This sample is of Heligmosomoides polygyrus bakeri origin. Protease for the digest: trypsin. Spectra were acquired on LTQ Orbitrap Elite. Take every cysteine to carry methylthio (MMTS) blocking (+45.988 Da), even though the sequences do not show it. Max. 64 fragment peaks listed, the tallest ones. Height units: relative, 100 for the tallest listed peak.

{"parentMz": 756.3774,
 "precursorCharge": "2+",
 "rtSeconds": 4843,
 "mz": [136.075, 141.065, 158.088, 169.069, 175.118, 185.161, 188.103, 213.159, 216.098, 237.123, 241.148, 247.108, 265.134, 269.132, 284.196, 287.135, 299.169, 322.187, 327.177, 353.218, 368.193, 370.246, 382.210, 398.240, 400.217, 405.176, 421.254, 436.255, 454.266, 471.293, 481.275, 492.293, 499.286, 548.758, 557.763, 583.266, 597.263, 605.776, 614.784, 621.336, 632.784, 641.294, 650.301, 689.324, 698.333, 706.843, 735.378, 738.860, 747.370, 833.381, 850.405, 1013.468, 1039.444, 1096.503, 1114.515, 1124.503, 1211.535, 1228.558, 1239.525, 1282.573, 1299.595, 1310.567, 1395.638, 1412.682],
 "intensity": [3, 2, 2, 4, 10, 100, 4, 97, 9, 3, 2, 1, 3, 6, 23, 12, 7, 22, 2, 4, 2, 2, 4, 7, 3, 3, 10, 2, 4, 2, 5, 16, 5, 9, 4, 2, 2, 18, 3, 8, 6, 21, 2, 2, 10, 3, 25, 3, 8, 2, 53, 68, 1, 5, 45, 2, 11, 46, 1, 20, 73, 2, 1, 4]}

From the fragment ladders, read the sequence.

With a charge of 2+, the precursor at m/z 756.3774 amounts to 1510.740 Da as a neutral molecule.

y series, reading in from the C-terminus, initial value water plus a proton (19.018):
y1 175.118: +156.100 = R
y2 322.187: +147.069 = F
y3 421.254: +99.067 = V
y4 492.293: +71.039 = A
y5 621.336: +129.043 = E
y6 735.378: +114.042 = N
y7 850.405: +115.027 = D
y8 1013.468: +163.063 = Y
y9 1114.515: +101.047 = T
y10 1228.558: +114.043 = N
y11 1299.595: +71.037 = A
y12 1412.682: +113.087 = L/I
Step from the final y ion to the whole peptide (MH+): 99.07 = V

b series read N-terminus first; origin at a proton (1.007):
b2 213.159: +212.152 = a gap (could be L/I + V, in either order)
b3 284.196: +71.037 = A
b4 398.240: +114.044 = N
b5 499.286: +101.046 = T

With a calculated mass of 1510.742 Da, VLANTYDNEAVFR is the matched peptide. Caveat: nothing in these steps tells L from I.

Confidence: 0.99
What each peak is: 136.075 = Imm-Y, 175.118 = y1+, 188.103 = int. NT-CO, 213.159 = b2+, 216.098 = int. NT, 284.196 = b3+, 287.135 = int. ANT, 299.169 = int. LAN, 322.187 = y2+, 368.193 = y6++, 370.246 = a4+, 398.240 = b4+, 400.217 = int. LANT, 421.254 = y3+, 471.293 = a5+, 481.275 = b5-H2O+, 492.293 = y4+, 499.286 = b5+, 548.758 = y9-H2O++, 557.763 = y9++, 605.776 = y10-H2O++, 614.784 = y10++, 621.336 = y5+, 641.294 = y11-H2O++, 650.301 = y11++, 698.333 = y12-NH3++, 706.843 = y12++, 735.378 = y6+, 747.370 = parent-H2O++, 833.381 = y7-NH3+, 850.405 = y7+, 1013.468 = y8+, 1096.503 = y9-H2O+, 1114.515 = y9+, 1211.535 = y10-NH3+, 1228.558 = y10+, 1282.573 = y11-NH3+, 1299.595 = y11+, 1412.682 = y12+